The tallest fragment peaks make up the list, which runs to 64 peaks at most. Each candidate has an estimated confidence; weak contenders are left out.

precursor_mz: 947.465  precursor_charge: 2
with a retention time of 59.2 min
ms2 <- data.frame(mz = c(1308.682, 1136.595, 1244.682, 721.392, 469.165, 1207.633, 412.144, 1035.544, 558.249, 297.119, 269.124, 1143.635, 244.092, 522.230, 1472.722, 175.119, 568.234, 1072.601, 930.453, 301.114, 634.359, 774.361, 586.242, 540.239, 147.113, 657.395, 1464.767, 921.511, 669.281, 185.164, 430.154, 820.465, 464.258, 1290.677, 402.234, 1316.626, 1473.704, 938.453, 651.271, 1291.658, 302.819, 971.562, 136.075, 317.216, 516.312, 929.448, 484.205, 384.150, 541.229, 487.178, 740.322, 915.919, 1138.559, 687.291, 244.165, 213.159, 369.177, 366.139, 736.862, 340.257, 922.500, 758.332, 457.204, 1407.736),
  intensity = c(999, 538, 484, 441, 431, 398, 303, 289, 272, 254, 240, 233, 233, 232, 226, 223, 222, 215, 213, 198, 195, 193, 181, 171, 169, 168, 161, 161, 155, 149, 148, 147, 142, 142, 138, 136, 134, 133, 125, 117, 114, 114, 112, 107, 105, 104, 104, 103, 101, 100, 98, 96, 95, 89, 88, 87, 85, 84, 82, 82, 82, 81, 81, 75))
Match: EGGADGVTATNTVSGLM[Oxidation]GLK [almost certain]
Bond coverage: 14 of 19
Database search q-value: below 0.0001
Organism: Mus musculus
Neutral mass: 1892.915 Da
Order not fixed by the main ion series: E1-G3, A4-D5, G15-L16, G18-L19
Ions assigned: 147.113 (y1), 244.092 (b3), 297.119 (b4-H2O), 301.114 (GGAD internal), 317.216 (y3), 412.144 (b5-H2O), 430.154 (b5), 464.258 (y4), 469.165 (b6-H2O), 487.178 (b6), 558.249 (a7), 568.234 (b7-H2O), 586.242 (b7), 634.359 (y6), 657.395 (y7-CH4SO), 669.281 (b8-H2O), 687.291 (b8), 721.392 (y7), 740.322 (b9-H2O), 758.332 (b9), 820.465 (y8), 921.511 (y9), 938.453 (precursor-H2O++), 1035.544 (y10), 1072.601 (y11-CH4SO), 1136.595 (y11), 1143.635 (y12-CH4SO), 1207.633 (y12), 1244.682 (y13-CH4SO), 1290.677 (y13-H2O), 1291.658 (y13-NH3), 1308.682 (y13), 1407.736 (y14), 1464.767 (y15)

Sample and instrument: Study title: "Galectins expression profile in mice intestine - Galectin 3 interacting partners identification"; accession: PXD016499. The analysed material came from Mus musculus. Jejunum enterocyte lysates (Triton X-100/NP40); lactose-agarose pull-down with on-bead trypsin/LysC digestion, or Gal3-His Ni-NTA pull-down, SDS-PAGE band, in-gel digestion, StageTip desalting; nanoLC-MS/MS on Q Exactive HF-X or Orbitrap Fusion. Sample conditions: strain: C57BL/6; material: jejunum enterocytes. Protease used: trypsin. Precursors were fragmented using HCD.